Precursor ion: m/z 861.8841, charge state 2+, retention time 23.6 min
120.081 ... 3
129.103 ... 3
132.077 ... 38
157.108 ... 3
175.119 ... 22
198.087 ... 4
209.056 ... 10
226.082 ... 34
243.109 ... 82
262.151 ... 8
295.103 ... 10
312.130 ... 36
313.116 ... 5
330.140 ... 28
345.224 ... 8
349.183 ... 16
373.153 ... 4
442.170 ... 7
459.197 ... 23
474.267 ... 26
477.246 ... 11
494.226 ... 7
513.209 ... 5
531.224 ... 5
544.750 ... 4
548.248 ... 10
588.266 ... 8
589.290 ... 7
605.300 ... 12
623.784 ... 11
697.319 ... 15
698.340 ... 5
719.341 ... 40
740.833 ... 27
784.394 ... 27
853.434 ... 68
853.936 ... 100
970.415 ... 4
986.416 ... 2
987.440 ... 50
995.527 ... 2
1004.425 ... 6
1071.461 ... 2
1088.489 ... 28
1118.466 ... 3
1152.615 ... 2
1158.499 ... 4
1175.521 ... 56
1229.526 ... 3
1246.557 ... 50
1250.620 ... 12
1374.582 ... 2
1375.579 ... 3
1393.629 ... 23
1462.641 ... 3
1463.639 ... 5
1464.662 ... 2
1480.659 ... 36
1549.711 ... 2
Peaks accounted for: y(1)+ (175.119), y(2)+ (262.151), y(3)+ (349.183), y(4)+ (477.246), y(5)+ (605.300), y(6)+ (719.341), y(8)+ (987.440), y(8)++ (494.226), y(9)+ (1088.489), y(9)++ (544.750), y(10)+ (1175.521), y(10)++ (588.266), y(11)+ (1246.557), y(11)++ (623.784), y(12)+ (1393.629), y(12)++ (697.319), y(13)+ (1480.659), y(13)++ (740.833), b(2)+ (243.109), b(3)+ (330.140), b(5)+ (548.248), b(9)+ (1004.425), b(10)+ (1118.466), b(12)+ (1374.582), y(1)-H2O+ (157.108), y(8)-NH3+ (970.415), y(9)-NH3+ (1071.461), y(10)-NH3+ (1158.499), y(11)-NH3+ (1229.526), y(13)-H2O+ (1462.641), y(13)-NH3+ (1463.639), b(2)-NH3+ (226.082), b(3)-H2O+ (312.130), b(3)-NH3+ (313.116), b(4)-H2O+ (459.197), b(5)-NH3+ (531.224), b(9)-H2O+ (986.416), Imm-F (120.081), b(12)+ iso1 (1375.579)
Putative IDs:
* NQSFASTHMNQQSSR (99%)
Mods: none
Precursor error: -0.2 ppm
Bonds covered: 12 of 14
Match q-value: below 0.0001
Measured neutral mass: 1721.754 Da

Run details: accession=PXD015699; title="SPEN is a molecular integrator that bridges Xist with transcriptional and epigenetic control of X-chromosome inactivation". organism=Mus musculus. The sample: material: nuclear extract; extract: GFP-trap immunoprecipitate. Protease for the digest: trypsin. Instrument and fragmentation method: Q Exactive HF-X, HCD.